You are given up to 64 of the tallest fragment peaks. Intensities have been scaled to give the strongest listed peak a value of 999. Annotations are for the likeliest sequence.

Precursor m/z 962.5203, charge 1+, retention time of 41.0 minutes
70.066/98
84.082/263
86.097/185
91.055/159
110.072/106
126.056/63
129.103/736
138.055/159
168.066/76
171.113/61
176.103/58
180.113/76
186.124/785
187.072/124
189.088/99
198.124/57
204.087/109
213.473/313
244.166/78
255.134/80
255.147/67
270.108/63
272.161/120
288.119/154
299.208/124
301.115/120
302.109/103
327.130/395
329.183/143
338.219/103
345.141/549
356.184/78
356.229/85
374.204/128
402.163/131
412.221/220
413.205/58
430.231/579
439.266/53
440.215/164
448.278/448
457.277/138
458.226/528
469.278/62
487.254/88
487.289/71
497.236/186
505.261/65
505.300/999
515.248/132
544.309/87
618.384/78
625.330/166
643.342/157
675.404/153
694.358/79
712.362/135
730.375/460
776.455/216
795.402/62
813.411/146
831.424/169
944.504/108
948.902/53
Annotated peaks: y4 448.278 | y5 505.300 | y6 618.384 | y7 675.404 | y8 776.455 | b2 187.072 | b3 288.119 | b4 345.141 | b5 458.226 | b6 515.248 | b7 643.342 | b8 730.375 | b9 831.424 | y5-H2O 487.289 | b5-H2O 440.215 | b6-H2O 497.236 | b7-H2O 625.330 | b8-H2O 712.362 | b9-H2O 813.411 | a5 430.231 | a6 487.254 | precursor-H2O 944.504 | int GL 171.113 | int GK 186.124 | int ST 189.088 | int TGL 272.161 | int LGK 299.208 | int TGLG 329.183 | int GLGK 356.229 | int GKST 374.204 | K-NH3 immonium 84.082 | L/I immonium 86.097
Peptide: GETGLGKSTL (50%) / GETGIGKSTL (50%)
Measured neutral mass: 961.513 Da

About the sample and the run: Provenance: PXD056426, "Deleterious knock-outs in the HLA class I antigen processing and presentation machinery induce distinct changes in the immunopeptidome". The sample under study is from Homo sapiens. Experimental condition: strain: HAP1; material: cultured cells; extract: HLA class I immunopeptides (W6/32 immunoprecipitation). The samples were not digested with a protease. The fragmentation method was HCD, and the measurements were made on Q Exactive HF.